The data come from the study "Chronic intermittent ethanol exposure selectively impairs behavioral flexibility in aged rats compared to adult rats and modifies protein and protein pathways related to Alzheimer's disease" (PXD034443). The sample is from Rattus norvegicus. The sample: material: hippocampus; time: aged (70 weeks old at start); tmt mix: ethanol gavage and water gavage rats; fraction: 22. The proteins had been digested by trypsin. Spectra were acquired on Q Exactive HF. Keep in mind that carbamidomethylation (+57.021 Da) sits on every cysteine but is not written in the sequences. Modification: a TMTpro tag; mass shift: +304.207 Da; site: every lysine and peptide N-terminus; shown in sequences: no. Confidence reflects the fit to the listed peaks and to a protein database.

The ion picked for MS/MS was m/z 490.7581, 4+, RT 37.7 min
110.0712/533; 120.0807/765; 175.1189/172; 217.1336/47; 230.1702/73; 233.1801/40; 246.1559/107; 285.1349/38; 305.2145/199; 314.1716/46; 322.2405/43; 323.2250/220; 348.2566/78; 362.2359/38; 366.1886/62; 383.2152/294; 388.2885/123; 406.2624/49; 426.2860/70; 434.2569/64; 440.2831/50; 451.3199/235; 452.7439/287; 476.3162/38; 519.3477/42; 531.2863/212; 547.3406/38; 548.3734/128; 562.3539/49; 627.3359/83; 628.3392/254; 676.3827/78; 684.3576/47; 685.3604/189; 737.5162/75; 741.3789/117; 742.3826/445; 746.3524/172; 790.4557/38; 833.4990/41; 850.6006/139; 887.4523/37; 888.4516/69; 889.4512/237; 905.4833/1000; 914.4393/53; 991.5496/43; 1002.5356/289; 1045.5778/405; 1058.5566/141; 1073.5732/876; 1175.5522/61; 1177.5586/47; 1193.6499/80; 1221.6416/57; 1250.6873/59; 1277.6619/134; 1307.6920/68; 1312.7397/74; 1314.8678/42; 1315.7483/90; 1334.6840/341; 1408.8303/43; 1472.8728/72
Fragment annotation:
H immonium 110.07
F immonium 120.08
y1 175.12
y2 246.16
whole tag 305.21
y5(2+) 314.17
b1 362.24
y3-17 366.19
y3 383.22
b6(2+) 452.74
y5 627.34
y6 684.36
y7 741.38
b6-17 887.45
y8 888.45
Peptide matches:
- GGVRDDPAFGGPFHAR, probability 99%
Modified residues: only the fixed ones
Precursor mass error: -0.1 ppm
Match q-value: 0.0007
Measured neutral mass: 1959.003 Da